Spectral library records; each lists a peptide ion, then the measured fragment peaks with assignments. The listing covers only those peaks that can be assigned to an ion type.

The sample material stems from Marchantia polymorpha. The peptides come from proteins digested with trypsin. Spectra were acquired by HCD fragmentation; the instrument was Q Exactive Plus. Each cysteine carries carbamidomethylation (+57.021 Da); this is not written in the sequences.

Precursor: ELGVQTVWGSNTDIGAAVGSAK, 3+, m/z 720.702
101.071 60 <Q immonium>; 129.102 180 <y1-H2O>; 147.112 75 <y1>; 159.091 222 <W immonium>; 201.122 83 <y2-NH3>; 212.102 57 <internal QT-H2O>; 215.138 211 <a2>; 216.097 52 <internal NT>; 217.082 43 <internal TD>; 218.151 52 <y2>
225.122 101 <b2-H2O>; 228.134 62 <internal VQ>; 230.112 52 <internal QT>; 243.133 67 <b2>; 285.155 53 <internal GVQ>; 300.154 109 <b3>; 305.181 71 <y3>; 311.170 57 <internal VQT-H2O>; 329.181 53 <internal VQT>; 362.202 268 <y4>
371.228 60 <a4>; 381.213 109 <b4-H2O>; 399.222 60 <b4>; 461.271 167 <y5>; 527.283 46 <b5>; 532.307 191 <y6>; 603.345 146 <y7>; 610.319 91 <b6-H2O>; 628.333 53 <b6>; 660.365 999 <y8>
708.347 53 <y15-H2O(2+)>; 708.845 64 <y15-NH3(2+)>; 709.388 128 <b7-H2O>; 717.352 48 <y15(2+)>; 727.396 84 <b7>; 773.449 294 <y9>; 888.475 269 <y10>; 895.467 45 <b8-H2O>; 913.475 51 <b8>; 989.526 98 <y11>
1103.563 45 <y12>; 1229.604 47 <y14-H2O>; 1230.599 62 <y14-NH3>; 1247.618 68 <y14>
Match probability: 0.99

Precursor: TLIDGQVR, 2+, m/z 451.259
101.071 103 <Q immonium>; 175.119 80 <y1>; 187.144 999 <a2>; 215.139 321 <b2>; 229.119 23 <internal ID>; 257.160 27 <y2-NH3>; 344.194 21 <y6(2+)>; 459.266 271 <y4>; 574.293 457 <y5>; 687.378 747 <y6>
Match probability: 0.85